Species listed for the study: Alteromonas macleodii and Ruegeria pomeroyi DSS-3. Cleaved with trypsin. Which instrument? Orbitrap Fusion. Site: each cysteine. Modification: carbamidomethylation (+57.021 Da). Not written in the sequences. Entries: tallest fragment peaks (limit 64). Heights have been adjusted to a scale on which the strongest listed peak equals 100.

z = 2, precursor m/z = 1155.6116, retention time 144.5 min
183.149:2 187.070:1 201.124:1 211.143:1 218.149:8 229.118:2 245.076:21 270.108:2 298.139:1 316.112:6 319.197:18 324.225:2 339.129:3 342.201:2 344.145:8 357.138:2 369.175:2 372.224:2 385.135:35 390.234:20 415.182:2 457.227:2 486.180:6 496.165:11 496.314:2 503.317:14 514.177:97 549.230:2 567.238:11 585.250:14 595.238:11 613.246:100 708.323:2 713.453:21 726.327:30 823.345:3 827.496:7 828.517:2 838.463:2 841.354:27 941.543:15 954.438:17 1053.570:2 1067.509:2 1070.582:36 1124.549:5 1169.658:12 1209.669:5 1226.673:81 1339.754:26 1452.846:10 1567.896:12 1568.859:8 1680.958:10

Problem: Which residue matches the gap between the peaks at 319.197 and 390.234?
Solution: The separation is 71.037, consistent with alanine (A) at residue mass 71.037.

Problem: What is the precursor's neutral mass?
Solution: It is 2309.209 Da, since (m/z − 1.00728) × 2 gives that value.

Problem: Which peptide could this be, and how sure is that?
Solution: QSADEVLDLLGVENNPILATAK (0.99)

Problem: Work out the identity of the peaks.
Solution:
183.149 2 int PI-CO
187.070 1 int AD
201.124 1 y_2-NH3+
211.143 1 int PI
218.149 8 y_2+
229.118 2 int EV
245.076 21 int DE
270.108 2 b_3-NH3+
298.139 1 n/a
316.112 6 int ADE
319.197 18 y_3+
324.225 2 int PIL
339.129 3 n/a
342.201 2 int EVL
344.145 8 int DEV
357.138 2 n/a
369.175 2 n/a
372.224 2 y_4-H2O+
385.135 35 b_4-NH3+
390.234 20 y_4+
415.182 2 int ADEV
457.227 2 int DEVL
486.180 6 n/a
496.165 11 n/a
496.314 2 int PILAT
503.317 14 y_5+
514.177 97 b_5-NH3+
549.230 2 n/a
567.238 11 n/a
585.250 14 n/a
595.238 11 n/a
613.246 100 b_6-NH3+
708.323 2 n/a
713.453 21 y_7+
726.327 30 b_7-NH3+
823.345 3 n/a
827.496 7 y_8+
828.517 2 n/a
838.463 2 n/a
841.354 27 b_8-NH3+
941.543 15 y_9+
954.438 17 b_9-NH3+
1053.570 2 n/a
1067.509 2 n/a
1070.582 36 y_10+
1124.549 5 b_11-NH3+
1169.658 12 y_11+
1209.669 5 n/a
1226.673 81 y_12+
1339.754 26 y_13+
1452.846 10 y_14+
1567.896 12 n/a
1568.859 8 n/a
1680.958 10 y_16+

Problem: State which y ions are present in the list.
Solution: y2, y3, y4, y5, y7, y8, y9, y10, y11, y12, y13, y14 and y16.

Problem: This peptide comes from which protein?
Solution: Citrate synthase (gltA, Q5LRH1, Ruegeria pomeroyi), residues 323 to 344.

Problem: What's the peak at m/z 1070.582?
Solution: The peak at m/z 1070.582 is assigned to y_10+, which represents the last 10 residues (ENNPILATAK), charge 1+.